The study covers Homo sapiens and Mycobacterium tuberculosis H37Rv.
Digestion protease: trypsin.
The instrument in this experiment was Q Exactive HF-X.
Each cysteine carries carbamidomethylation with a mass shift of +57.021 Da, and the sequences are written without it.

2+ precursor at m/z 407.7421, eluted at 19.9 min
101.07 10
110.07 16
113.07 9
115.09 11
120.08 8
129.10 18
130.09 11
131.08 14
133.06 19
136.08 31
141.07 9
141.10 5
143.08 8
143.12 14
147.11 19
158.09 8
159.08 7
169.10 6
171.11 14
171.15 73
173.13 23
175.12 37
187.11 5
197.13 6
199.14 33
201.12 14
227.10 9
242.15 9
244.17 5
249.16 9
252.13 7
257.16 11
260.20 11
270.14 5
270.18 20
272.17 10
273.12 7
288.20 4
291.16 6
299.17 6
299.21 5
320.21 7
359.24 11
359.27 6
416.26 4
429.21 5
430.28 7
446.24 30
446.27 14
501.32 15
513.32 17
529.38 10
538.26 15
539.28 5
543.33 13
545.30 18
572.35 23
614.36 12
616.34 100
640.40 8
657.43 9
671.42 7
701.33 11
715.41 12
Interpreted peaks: y1 (175.12), y4 (446.24), y5 (545.30), y6 (616.34), y7 (715.41), b2 (199.14), b3 (270.18), y1-17 (158.09), y2-17 (273.12), y4-17 (429.21), a2 (171.15)
ID: VVAVGVDR (almost certain, 99%)
Formula: C35H63N11O11; Matched intensity: 38%; Backbone bonds with an ion: 5 of 7; Protein: Phosphoribosylglycinamide formyltransferase (purN, P9WHM5); Location: 41-48; Taxon: Mycobacterium tuberculosis; Observed mass: 813.470 Da